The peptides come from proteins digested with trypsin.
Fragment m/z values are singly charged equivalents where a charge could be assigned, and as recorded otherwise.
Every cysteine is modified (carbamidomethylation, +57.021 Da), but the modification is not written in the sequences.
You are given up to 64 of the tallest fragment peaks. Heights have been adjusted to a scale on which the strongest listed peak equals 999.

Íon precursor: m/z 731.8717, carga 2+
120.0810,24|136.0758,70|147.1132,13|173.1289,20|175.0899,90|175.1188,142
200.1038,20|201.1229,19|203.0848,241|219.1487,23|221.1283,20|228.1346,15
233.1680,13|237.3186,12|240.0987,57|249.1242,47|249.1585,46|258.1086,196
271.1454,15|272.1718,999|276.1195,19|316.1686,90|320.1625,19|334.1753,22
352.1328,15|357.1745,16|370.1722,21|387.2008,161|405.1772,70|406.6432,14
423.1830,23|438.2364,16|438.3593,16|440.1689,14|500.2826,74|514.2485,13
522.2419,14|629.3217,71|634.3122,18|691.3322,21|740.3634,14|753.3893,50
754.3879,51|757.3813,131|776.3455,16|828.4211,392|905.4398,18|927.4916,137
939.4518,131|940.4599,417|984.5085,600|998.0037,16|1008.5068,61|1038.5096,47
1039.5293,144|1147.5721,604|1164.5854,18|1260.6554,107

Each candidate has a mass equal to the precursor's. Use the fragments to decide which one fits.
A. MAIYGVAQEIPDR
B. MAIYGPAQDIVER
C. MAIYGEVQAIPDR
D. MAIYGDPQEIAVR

Option: A; peptide: MAIYGVAQEIPDR.

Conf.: near certain
Peak identities: [(175.12, "y1"), (387.20, "y3"), (500.28, "y4"), (629.32, "y5"), (757.38, "y6"), (828.42, "y7"), (927.49, "y8"), (984.51, "y9"), (1147.57, "y10"), (1260.66, "y11"), (203.08, "b2"), (316.17, "b3"), (370.17, "y3-17"), (740.36, "y6-17"), (175.09, "a2"), (200.10, "AQ internal"), (228.13, "GVA internal"), (240.10, "QE-18 internal"), (258.11, "QE internal"), (320.16, "YGV internal"), (334.18, "IYG internal"), (136.08, "immonium Y")]